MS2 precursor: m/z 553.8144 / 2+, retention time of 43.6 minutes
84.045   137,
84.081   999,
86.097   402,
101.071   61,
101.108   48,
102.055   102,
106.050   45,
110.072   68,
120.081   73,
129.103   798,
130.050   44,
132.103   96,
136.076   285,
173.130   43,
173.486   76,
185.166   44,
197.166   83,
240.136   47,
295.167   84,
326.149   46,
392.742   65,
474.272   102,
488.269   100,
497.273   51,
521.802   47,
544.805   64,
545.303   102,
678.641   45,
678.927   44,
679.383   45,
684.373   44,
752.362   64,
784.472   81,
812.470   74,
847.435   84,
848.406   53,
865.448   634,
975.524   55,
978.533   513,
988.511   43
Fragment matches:
- 132.103: y1 +L
- 295.167: y2 +Y
- 679.383: y5 +REV
- 865.448: y7 +GE
- 978.533: y8 +L
- 812.470: b7
- 975.524: b8 +Y
- 488.269: b8²⁺
- 847.435: y7-H2O
- 101.108: a1
- 784.472: a7
- 545.303: p-NH3²⁺
- 84.045: imm E-H2O
- 84.081: imm K-NH3
- 86.097: imm L/I
- 102.055: imm E
- 136.076: imm Y
First choice: KLGEREVYL, probability 99%
Chemical formula: C50H83N13O15
Intensity explained: 65%
Cleavages seen: 5 of 8
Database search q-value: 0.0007
Source protein: Activity-dependent neuroprotector homeobox protein 2 (ADNP2, Q6IQ32)
Measured neutral mass: 1105.614 Da
Residues whose order the peaks leave open: G3-E4, R5-V7

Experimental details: The sample analysed here came from Homo sapiens. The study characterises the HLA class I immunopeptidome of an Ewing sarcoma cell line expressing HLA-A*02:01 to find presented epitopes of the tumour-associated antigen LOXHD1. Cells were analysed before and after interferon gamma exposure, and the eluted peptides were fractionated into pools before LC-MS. Recorded for this sample: run type: fraction series; strain: SK-N-MC expressing HLA-A*02:01; material: cells; health: Ewing sarcoma; treatment: interferon gamma; dose: 100 IU/mL; time: 24 h; extract: HLA class I peptides (bb7.2 immunoprecipitation); fraction: 9. No enzymatic digestion preceded the measurement of these peptides. Spectra were recorded on Orbitrap Fusion using HCD fragmentation.